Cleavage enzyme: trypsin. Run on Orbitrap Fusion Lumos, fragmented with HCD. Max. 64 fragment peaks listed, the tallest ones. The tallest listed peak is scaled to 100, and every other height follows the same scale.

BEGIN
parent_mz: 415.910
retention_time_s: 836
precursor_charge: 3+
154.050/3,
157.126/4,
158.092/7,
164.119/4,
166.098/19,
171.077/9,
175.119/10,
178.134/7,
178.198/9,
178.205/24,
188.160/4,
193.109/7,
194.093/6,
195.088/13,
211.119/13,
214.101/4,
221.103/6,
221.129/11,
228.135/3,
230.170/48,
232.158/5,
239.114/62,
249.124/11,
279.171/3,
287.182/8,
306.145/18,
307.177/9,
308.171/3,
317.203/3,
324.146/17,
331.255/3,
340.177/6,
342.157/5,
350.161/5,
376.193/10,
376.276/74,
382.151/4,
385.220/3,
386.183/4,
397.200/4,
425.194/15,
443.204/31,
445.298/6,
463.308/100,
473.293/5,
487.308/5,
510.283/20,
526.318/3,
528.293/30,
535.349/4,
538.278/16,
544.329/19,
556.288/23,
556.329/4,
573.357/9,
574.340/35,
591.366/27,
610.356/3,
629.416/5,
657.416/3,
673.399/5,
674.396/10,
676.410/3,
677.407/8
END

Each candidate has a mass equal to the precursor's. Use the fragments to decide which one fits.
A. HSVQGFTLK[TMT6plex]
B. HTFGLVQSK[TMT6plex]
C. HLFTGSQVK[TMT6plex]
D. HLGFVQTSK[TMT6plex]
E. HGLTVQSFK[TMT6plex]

The answer is B. The matched b and y ions number 1 for A, 8 for B, 2 for C, 4 for D and 4 for E.

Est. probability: 99%
Ion assignments: 376.276 [y1 +K[TMT6plex]] | 463.308 [y2 +S] | 232.158 [y2 2+] | 591.366 [y3 +Q] | 239.114 [b2 +HT] | 386.183 [b3 +F] | 443.204 [b4 +G] | 556.288 [b5 +L] | 445.298 [y2-H2O] | 573.357 [y3-H2O] | 574.340 [y3-NH3] | 287.182 [y3-H2O 2+] | 221.103 [b2-H2O] | 425.194 [b4-H2O] | 538.278 [b5-H2O] | 211.119 [a2] | 528.293 [a5] | 221.129 [internal-TF-CO] | 228.135 [internal-VQ] | 249.124 [internal-TF] | 306.145 [internal-TFG] | 230.170 [whole tag]